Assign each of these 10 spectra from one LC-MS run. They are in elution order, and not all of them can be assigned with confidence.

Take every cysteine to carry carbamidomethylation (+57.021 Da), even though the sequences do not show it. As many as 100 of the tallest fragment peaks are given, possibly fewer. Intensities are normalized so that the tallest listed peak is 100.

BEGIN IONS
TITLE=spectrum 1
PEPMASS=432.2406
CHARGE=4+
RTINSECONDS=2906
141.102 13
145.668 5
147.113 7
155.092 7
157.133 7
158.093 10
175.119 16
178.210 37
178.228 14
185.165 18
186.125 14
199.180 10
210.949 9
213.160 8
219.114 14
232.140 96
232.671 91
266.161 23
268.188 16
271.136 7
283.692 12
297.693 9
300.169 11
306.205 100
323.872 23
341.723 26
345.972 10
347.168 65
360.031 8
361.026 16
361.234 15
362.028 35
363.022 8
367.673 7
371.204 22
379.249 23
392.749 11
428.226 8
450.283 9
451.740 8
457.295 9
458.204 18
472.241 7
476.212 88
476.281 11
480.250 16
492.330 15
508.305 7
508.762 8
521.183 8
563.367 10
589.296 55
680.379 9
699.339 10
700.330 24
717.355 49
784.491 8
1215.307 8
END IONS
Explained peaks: no assignments
Sequences that fit: unidentified

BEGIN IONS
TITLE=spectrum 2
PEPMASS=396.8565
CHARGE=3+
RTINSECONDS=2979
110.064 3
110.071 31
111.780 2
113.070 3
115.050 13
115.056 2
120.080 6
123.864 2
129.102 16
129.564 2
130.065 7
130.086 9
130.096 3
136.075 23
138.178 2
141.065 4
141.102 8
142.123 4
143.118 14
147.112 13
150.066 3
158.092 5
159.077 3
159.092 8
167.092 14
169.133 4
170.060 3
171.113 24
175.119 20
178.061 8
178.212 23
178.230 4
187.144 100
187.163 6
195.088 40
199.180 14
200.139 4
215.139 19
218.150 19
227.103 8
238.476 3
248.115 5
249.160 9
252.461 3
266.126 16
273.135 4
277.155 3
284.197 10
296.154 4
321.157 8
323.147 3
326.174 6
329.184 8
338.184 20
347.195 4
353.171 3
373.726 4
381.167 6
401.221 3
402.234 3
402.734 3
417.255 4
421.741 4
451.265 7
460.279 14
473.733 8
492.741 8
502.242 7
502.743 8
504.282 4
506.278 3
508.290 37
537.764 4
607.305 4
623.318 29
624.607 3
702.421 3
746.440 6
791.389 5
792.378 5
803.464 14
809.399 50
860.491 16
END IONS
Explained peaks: no assignments
Sequences that fit: no reliable match

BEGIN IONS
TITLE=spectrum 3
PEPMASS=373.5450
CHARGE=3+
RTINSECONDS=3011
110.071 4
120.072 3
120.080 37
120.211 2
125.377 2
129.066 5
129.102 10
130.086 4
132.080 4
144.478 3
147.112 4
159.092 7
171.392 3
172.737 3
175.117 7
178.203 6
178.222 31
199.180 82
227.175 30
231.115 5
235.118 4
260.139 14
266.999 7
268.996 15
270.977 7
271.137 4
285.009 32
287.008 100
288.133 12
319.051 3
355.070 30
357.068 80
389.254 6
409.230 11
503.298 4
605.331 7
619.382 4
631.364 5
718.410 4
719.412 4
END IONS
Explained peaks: y_1-H2O+ (129.102), y_1-NH3+ (130.086), y_1+ (147.112), immonium W (159.092), a_2+ (260.139), b_2+ (288.133), y_2+ (389.254), y_4+ (605.331), y_5+ (718.410)
Sequences that fit:
1) TWLLSEK[GG]K | 80%
2) something else | 20%

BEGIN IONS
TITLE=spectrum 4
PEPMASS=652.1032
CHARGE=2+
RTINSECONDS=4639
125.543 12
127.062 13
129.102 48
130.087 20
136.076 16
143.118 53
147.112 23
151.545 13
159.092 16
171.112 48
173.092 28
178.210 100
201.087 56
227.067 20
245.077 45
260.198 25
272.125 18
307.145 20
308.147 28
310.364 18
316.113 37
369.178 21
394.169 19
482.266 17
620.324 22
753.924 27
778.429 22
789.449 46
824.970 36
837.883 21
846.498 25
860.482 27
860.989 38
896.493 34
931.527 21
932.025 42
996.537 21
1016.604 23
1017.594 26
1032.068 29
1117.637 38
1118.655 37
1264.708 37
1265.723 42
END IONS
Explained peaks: no assignments
Sequences that fit: unassigned

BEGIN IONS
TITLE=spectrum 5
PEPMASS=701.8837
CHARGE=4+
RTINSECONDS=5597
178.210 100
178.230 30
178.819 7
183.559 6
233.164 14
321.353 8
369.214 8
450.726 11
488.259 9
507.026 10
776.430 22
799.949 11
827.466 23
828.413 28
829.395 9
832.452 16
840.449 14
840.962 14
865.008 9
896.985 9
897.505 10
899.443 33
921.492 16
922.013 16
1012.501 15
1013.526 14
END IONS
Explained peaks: no assignments
Sequences that fit: not identified

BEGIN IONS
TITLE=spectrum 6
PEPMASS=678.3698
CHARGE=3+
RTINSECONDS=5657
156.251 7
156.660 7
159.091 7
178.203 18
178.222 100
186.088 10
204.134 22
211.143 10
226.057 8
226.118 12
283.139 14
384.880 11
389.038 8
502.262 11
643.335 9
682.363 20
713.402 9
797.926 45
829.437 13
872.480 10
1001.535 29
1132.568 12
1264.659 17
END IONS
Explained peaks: no assignments
Sequences that fit: not identified

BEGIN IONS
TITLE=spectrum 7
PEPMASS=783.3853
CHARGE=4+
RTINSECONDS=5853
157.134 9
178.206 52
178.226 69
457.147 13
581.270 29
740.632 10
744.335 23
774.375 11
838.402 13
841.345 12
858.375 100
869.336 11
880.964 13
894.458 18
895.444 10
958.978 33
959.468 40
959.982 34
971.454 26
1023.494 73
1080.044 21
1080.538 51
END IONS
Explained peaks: no assignments
Sequences that fit: no reliable match

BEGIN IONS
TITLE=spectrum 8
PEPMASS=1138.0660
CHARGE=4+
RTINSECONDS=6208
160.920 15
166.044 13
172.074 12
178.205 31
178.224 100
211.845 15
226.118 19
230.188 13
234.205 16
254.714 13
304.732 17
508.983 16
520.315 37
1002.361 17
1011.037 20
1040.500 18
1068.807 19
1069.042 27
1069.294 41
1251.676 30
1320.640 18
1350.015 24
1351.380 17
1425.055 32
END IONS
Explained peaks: no assignments
Sequences that fit: not identified

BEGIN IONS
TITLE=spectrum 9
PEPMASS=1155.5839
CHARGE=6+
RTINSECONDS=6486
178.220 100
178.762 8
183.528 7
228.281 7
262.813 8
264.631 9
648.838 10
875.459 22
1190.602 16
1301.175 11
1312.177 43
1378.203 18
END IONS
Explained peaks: no assignments
Sequences that fit: not identified

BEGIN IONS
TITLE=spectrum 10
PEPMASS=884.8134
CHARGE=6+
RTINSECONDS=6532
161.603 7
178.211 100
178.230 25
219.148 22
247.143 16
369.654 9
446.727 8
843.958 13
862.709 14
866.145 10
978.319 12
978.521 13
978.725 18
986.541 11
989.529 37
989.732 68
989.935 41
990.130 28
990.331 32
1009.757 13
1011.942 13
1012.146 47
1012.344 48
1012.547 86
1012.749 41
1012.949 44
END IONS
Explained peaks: no assignments
Sequences that fit: no peptide assigned

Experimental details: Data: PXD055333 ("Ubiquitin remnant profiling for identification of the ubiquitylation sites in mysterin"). The sample derives from Homo sapiens. Conditions of this sample: strain: HEK293T; material: cells; genotype: mysterin RING finger and RZ finger mutant (H4014N/H4509A) overexpression; extract: K-ε-GG ubiquitin remnant peptide enrichment. Proteolytic enzyme: trypsin. Spectra were recorded on Orbitrap Fusion Lumos using HCD fragmentation.